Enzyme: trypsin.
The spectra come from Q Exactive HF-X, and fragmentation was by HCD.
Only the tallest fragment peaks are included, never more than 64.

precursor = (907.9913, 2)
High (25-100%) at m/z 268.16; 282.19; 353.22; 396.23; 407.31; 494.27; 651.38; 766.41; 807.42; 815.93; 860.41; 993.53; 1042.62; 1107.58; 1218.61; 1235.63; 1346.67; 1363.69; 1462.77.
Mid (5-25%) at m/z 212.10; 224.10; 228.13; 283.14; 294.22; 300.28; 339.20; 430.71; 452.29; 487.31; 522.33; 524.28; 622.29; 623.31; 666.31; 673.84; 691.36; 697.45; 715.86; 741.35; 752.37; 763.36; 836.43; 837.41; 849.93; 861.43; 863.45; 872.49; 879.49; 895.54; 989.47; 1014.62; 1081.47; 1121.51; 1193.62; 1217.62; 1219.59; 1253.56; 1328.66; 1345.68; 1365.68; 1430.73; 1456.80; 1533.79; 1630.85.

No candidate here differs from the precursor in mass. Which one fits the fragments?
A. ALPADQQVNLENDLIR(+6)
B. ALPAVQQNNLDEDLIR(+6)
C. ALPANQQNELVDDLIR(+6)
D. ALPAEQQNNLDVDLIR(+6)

B

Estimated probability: 99%
Assignments: 228.13 [internal-VQ], 268.16 [internal-PAV], 282.19 [b3], 294.22 [y2], 353.22 [b4], 396.23 [internal-PAVQ], 407.31 [y3], 452.29 [b5], 522.33 [y4], 524.28 [internal-PAVQQ], 651.38 [y5], 673.84 [y11-NH3 2+], 766.41 [y6], 807.42 [y14-NH3 2+], 815.93 [y14 2+], 879.49 [y7], 993.53 [y8], 1107.58 [y9], 1217.62 [y10-H2O], 1218.61 [y10-NH3], 1235.63 [y10], 1345.68 [y11-H2O], 1346.67 [y11-NH3], 1363.69 [y11], 1462.77 [y12], 1533.79 [y13], 1630.85 [y14]